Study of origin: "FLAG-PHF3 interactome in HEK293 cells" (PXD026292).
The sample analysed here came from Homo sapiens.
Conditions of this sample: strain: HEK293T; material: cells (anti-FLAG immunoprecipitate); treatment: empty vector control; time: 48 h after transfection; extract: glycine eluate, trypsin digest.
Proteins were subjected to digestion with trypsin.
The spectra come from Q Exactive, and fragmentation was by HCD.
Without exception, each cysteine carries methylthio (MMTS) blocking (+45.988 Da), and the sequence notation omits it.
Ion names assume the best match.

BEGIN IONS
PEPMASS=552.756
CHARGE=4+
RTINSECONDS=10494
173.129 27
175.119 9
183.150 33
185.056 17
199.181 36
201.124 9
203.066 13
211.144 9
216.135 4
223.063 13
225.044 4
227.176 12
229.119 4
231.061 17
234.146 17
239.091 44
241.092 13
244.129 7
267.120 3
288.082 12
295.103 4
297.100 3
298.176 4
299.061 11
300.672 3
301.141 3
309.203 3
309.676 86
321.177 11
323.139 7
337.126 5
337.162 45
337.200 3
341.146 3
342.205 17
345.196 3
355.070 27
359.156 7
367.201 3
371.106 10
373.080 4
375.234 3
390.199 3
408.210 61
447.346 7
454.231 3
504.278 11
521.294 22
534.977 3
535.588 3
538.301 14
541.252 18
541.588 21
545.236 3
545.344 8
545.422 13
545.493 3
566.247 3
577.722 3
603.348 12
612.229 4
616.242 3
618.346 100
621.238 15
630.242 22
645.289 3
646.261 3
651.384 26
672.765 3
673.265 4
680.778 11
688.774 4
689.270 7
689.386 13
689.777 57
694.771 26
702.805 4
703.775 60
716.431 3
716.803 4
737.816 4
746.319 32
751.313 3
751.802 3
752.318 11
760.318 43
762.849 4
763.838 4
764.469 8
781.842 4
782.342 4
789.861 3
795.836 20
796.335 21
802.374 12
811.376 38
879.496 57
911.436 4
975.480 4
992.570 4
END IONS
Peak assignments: {"y2": 234.15, "y3": 321.18, "y4": 408.21, "y5": 521.29, "y6": 618.35, "y6^2": 309.68, "y7": 689.39, "y7^2": 345.20, "y14^2": 762.85, "y15^2": 811.38, "y17^2": 911.44, "b2": 231.06, "b3": 288.08, "y2-18": 216.14, "y4-18": 390.20, "y6-18^2": 300.67, "y15-18^2": 802.37, "a2": 203.07, "internal GVS": 244.13, "internal SIP": 298.18, "internal DGVS": 359.16}
Hits:
- DDGVSIPGEYTSFLAPISSSK + a calcium ion in place of two protons (+37.947 Da) (site open) (confidence 90%)
Source protein: Protein arginine N-methyltransferase 5 (PRMT5, O14744)
Protein positions: 459-479
Protein's organism: Homo sapiens
Neutral mass: 2206.995 Da